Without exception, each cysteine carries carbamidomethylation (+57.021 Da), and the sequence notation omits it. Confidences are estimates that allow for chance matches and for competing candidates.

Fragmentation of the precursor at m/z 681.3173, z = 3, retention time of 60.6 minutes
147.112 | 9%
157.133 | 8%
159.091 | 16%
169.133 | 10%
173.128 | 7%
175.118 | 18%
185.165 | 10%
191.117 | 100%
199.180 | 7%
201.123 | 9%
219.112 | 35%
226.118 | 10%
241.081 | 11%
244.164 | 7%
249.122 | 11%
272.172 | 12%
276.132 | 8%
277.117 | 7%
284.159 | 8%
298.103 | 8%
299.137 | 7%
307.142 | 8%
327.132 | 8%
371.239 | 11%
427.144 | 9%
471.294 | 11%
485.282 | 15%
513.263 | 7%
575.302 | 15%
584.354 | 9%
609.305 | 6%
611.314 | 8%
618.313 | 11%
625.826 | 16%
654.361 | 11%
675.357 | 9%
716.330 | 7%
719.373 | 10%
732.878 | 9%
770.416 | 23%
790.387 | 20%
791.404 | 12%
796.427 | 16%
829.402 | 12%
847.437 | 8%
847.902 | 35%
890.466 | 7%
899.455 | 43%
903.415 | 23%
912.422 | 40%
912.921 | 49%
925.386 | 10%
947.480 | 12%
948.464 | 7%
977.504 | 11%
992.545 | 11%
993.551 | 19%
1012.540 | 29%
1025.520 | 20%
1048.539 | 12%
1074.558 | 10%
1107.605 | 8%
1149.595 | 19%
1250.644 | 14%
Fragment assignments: y(1)+ at 175.118; y(3)+ at 371.239; y(4)+ at 485.282; y(5)+ at 584.354; y(7)+ at 770.416; y(8)+ at 899.455; y(9)+ at 1012.540; y(10)+ at 1149.595; y(10)++ at 575.302; y(11)+ at 1250.644; y(11)++ at 625.826; y(12)++ at 675.357; y(13)++ at 732.878; y(14)++ at 790.387; y(15)++ at 847.902; y(16)++ at 912.422; b(2)+ at 219.112; y(16)-H2O++ at 903.415; a(2)+ at 191.117; int(VT-CO) at 173.128; int(VT) at 201.123; int(FE-CO) at 249.122; int(FE) at 277.117; y(16)++ isotope at 912.921
Leading candidate: AFEDDDVTHIEGEVNPVR
Chance of being right: 0.99
Chemical formula: C87H132N24O33 | Matched intensity: 59% | Protein: Obg-like ATPase 1 (A0A7M7LS78) | Position in protein: 125-142 | Observed mass: 2040.930 Da

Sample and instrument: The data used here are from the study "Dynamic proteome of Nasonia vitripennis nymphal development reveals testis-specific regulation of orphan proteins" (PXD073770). The sample material stems from Nasonia vitripennis. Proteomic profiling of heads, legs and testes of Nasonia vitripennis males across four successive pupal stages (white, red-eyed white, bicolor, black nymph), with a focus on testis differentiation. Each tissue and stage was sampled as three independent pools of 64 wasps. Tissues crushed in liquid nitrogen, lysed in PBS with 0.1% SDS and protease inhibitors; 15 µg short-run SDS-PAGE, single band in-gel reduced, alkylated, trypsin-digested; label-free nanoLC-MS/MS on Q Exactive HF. The peptides result from digestion with trypsin. Instrument for these spectra: Q Exactive HF.